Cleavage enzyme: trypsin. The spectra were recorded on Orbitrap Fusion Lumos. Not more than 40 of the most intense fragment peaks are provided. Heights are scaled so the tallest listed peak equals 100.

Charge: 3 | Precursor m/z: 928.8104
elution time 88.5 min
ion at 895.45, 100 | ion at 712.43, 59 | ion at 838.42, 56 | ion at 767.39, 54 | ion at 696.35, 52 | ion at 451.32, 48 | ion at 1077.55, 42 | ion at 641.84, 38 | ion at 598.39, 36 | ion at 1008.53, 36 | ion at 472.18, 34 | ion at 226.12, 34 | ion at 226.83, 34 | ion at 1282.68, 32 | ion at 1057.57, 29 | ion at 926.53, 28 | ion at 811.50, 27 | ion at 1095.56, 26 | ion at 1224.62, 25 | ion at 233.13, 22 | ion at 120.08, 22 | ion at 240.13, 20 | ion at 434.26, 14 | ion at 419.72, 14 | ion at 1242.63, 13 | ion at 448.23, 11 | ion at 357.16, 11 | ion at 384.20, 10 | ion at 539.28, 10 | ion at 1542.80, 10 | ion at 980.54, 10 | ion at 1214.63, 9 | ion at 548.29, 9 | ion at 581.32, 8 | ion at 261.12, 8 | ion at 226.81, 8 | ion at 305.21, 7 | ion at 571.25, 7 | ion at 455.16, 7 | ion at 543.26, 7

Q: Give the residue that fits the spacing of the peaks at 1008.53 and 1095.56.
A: The gap equals 87.03 and corresponds to serine (S), which has a residue mass of 87.03.

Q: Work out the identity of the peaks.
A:
451.32: y1
598.39: y2
712.43: y3
811.50: y4
926.53: y5
1057.57: y6
1282.68: y8
641.84: y8(2+)
1542.80: y10
434.26: b1
581.32: b2
696.35: b3
767.39: b4
838.42: b5
895.45: b6
1008.53: b7
1095.56: b8
1242.63: b9
1077.55: b8-H2O
1224.62: b9-H2O
980.54: a7
1214.63: a9
226.12: int(PQ)
233.13: int(PY-CO)
261.12: int(PY)
357.16: int(PQM)
472.18: int(PQMD)
571.25: int(PQMDV)
120.08: Imm-F
305.21: tag ion

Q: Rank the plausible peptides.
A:
#1 (tmtpro)-EFDAAGISFPYPQMDVNFK(tmtpro) (confidence 0.99)

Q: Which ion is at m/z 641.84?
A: Identity of m/z 641.84: y8(2+) - the last 8 residues (PQMDVNFK), charge 2+.

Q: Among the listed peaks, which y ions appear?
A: y1, y2, y3, y4, y5, y6, y8 and y10.

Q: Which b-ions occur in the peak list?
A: b1, b2, b3, b4, b5, b6, b7, b8 and b9.